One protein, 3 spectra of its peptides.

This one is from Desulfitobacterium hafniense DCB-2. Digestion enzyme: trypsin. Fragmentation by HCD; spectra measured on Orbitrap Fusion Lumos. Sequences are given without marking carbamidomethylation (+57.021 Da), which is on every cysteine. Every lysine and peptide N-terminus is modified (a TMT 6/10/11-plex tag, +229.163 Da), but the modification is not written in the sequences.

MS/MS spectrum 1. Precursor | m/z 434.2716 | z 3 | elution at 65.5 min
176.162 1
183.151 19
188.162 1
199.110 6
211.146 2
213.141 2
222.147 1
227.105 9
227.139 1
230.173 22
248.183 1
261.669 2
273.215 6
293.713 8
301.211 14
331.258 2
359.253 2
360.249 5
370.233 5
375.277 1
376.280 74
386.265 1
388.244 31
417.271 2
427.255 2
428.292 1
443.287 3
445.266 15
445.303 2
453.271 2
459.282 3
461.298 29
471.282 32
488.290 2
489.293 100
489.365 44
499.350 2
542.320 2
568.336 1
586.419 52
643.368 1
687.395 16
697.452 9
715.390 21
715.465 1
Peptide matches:
1) ASTPEPIK 99%
Fragment annotation:
489.293 b3
376.280 y1
586.419 y3
489.365 y2
471.282 b3-H2O
388.244 b2
461.298 a3
230.173 whole tag
715.390 b5
183.151 PI-CO internal
687.395 a5
301.211 b1
697.452 y4-H2O
227.105 PE internal
293.713 y3++
199.110 TP internal
273.215 a1
360.249 a2
370.233 b2-H2O
211.146 PI internal
359.253 y1-NH3
568.336 b4-H2O
715.465 y4

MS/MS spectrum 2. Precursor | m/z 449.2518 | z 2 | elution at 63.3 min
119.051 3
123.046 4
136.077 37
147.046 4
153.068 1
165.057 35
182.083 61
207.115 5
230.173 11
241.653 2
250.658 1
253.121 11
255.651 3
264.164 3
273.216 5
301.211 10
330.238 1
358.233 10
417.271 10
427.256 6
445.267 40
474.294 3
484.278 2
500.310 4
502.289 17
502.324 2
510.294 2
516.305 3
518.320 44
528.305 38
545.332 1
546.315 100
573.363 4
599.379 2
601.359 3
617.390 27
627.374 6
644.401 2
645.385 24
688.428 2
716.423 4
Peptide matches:
1) AGSTVAY 99%
Fragment annotation:
546.315 b4
182.083 y1
518.320 a4
445.267 b3
528.305 b4-H2O
136.077 imm. Y
617.390 a5
645.385 b5
253.121 y2
230.173 whole tag
358.233 b2
301.211 b1
417.271 a3
427.256 b3-H2O
627.374 b5-H2O
273.216 a1
716.423 b6
688.428 a6
330.238 a2

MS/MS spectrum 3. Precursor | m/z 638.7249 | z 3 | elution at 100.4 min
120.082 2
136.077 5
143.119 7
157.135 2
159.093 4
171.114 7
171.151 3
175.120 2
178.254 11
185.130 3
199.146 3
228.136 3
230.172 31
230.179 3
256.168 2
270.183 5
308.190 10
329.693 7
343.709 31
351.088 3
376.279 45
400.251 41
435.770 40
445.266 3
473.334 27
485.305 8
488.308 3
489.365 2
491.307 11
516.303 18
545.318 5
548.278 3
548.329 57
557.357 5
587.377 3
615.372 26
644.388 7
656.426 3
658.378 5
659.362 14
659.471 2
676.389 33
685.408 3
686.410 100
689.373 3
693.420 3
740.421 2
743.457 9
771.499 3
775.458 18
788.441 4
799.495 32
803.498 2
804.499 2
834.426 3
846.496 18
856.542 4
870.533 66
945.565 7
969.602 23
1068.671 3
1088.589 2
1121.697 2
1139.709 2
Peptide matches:
1) TNAVAIAVVAVQGDK 99%
Fragment annotation:
686.410 b5
870.533 b7
548.329 y3
376.279 y1
676.389 y4
799.495 b6
230.172 whole tag
615.372 b4
969.602 b8
846.496 y6
775.458 y5
516.303 b3
659.362 y4-NH3
491.307 y2
945.565 y7
171.114 AV internal
329.693 y4-H2O++
143.119 AV-CO internal
658.378 y4-H2O
270.183 AVV internal
488.308 a3
185.130 AI internal
1068.671 b9
445.266 b2
587.377 a4
199.146 VV internal
771.499 a6
228.136 VQ internal
171.151 VV-CO internal
157.135 AI-CO internal
1139.709 b10
1121.697 b10-H2O
256.168 AIA internal

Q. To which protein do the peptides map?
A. Uncharacterized protein (Dhaf_3720, B8FRH6).

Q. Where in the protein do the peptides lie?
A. ASTPEPIK (30-37), TNAVAIAVVAVQGDK (48-62), AGSTVAY (118-124).

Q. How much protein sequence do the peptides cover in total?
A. 30 of 183 residues (16%).